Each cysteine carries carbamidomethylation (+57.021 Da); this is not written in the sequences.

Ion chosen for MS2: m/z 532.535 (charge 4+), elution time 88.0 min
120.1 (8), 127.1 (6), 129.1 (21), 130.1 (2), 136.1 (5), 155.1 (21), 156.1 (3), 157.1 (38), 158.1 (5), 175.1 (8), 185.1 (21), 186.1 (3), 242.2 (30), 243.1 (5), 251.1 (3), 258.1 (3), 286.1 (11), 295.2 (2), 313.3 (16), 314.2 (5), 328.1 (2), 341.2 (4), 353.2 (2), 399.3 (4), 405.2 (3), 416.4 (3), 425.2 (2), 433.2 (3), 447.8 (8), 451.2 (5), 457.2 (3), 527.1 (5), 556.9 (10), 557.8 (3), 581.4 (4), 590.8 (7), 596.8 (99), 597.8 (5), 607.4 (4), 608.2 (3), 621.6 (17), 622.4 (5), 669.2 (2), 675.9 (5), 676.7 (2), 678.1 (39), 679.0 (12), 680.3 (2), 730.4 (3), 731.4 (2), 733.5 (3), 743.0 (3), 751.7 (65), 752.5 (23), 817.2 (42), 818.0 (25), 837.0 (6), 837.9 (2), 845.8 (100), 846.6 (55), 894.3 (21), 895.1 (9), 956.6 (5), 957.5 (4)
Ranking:
- ALGVPGMFLERPEGTFHLR (near certain)
Modified residues: none
Chemical formula: C97H151N27O25S
Explained intensity: 63%
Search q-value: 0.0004
Precursor neutral mass: 2126.111 Da
Labelled peaks:
m/z 120.1: imm F
m/z 157.1: a2 or y1-H2O
m/z 175.1: y1
m/z 185.1: b2
m/z 242.2: b3
m/z 313.3: a4
m/z 341.2: b4
m/z 425.2: y3
m/z 556.9: y9^2
m/z 596.8: y15^3
m/z 621.6: y10^2
m/z 678.1: y11^2
m/z 730.4: y6
m/z 751.7: y12^2
m/z 817.2: y13^2
m/z 845.8: y14^2
m/z 894.3: y15^2
m/z 956.6: y8

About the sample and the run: The study's record names Rhizobium sp. Leaf68 and Sphingomonas sp. Leaf257. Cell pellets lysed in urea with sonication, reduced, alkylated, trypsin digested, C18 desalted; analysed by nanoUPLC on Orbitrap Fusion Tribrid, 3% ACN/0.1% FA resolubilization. Proteins were proteolysed with trypsin. Instrument used: Orbitrap Fusion. Fragmentation used: HCD. The fragment scans are low resolution (about ±0.5 m/z).